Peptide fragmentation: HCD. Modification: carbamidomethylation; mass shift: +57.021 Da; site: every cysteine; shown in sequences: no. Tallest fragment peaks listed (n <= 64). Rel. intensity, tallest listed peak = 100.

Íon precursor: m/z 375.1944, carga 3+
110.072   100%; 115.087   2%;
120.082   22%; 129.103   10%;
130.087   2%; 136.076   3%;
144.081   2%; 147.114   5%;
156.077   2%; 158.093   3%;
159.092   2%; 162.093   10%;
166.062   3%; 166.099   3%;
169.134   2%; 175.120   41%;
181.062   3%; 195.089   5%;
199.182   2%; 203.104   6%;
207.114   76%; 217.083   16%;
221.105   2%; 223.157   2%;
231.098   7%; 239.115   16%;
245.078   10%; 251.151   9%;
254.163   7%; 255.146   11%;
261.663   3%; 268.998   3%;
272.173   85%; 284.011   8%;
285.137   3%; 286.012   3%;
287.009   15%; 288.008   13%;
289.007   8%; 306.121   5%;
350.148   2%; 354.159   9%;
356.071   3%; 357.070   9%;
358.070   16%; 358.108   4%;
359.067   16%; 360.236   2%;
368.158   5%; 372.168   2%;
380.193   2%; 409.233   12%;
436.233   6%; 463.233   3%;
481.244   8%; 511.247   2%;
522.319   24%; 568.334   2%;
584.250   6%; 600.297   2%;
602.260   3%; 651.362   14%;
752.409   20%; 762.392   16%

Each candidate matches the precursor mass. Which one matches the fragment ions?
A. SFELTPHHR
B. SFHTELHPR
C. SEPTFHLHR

B: SFHTELHPR. b and y ions with a match: 1 for A, 9 for B and 2 for C.

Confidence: high
Matched peaks: 175.120 [y1], 272.173 [y2], 409.233 [y3], 522.319 [y4], 261.663 [y4^2], 651.362 [y5], 752.409 [y6], 372.168 [b3], 602.260 [b5], 158.093 [y1-NH3], 254.163 [y2-H2O], 255.146 [y2-NH3], 436.233 [y7-H2O^2], 354.159 [b3-H2O], 584.250 [b5-H2O], 207.114 [a2], 203.104 [int TE-CO], 221.105 [int HT-H2O], 223.157 [int LH-CO], 231.098 [int TE], 239.115 [int HT], 251.151 [int LH], 285.137 [int FH], 350.148 [int HTE-H2O], 368.158 [int HTE], 380.193 [int ELH], 481.244 [int HTEL], 110.072 [imm H], 120.082 [imm F]